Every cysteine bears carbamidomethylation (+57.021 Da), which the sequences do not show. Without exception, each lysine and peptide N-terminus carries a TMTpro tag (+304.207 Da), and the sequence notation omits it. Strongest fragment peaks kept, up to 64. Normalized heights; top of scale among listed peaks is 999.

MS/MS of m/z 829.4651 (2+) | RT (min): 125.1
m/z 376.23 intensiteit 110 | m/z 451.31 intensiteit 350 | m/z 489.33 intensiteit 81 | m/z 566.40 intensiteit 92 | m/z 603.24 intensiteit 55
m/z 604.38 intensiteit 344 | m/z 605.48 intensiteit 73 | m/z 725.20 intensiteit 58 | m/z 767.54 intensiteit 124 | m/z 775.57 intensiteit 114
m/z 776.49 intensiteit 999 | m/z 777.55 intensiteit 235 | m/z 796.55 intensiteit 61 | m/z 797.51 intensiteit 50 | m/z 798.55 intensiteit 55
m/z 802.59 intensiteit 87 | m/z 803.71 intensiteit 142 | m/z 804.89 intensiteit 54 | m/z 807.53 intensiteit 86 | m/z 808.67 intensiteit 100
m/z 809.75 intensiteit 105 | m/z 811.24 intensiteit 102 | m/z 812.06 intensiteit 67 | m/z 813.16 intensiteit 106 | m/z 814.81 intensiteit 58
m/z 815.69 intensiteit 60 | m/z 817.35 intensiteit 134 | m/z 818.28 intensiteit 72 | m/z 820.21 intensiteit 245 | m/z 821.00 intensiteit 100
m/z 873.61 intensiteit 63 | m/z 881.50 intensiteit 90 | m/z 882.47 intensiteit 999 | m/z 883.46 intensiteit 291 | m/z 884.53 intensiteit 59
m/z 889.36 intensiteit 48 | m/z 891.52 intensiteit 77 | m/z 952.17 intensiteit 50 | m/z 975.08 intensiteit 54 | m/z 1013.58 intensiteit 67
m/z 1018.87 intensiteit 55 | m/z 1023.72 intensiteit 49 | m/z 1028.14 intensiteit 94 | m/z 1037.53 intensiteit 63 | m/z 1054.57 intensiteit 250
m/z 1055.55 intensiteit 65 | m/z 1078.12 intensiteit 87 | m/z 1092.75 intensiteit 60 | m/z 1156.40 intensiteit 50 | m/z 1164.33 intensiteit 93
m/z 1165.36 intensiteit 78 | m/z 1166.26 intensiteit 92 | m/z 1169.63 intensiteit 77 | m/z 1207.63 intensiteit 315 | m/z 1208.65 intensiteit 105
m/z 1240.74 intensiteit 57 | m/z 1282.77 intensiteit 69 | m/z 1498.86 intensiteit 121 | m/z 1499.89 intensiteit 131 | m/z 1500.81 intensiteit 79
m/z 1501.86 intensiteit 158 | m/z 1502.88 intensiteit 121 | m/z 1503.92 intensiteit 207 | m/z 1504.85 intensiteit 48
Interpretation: AIDYDPLDK
Confidence: confident, 99%
Mods: only the fixed ones | Elemental formula: C63[13C]14H122N12[15N]4O23 | Mass error: -3.8 ppm | Intensity explained: 55% | Backbone bonds with an ion: 7 of 8 | Measured neutral mass: 1656.916 Da | Order taken from the database: P6-L7
Peak labels: 882.47: b5; 776.49: y4; 451.31: y1; 604.38: b3; 1207.63: b8; 883.46: b5+i; 1054.57: y6; 777.55: y4+i; 767.54: b4; 376.23: b1; 1208.65: b8+i; 566.40: y2; 489.33: b2; 1169.63: y7; 891.52: y5; 605.48: b3+i; 1282.77: y8; 1055.55: y6+i; 1037.53: y6-NH3; 873.61: y5-H2O

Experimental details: The sample material stems from Homo sapiens. The sample: strain: HEK293A; material: cells; extract: streptavidin pulldown of biotinylated proteins; multiplexed conditions: Galphaq(Q209L)-TurboID, Galphaq(wild type)-TurboID, TurboID-CaaX control. Proteins were digested with trypsin. How were the spectra acquired? On Orbitrap Fusion, using CID. The fragment scans are low resolution (about ±0.5 m/z).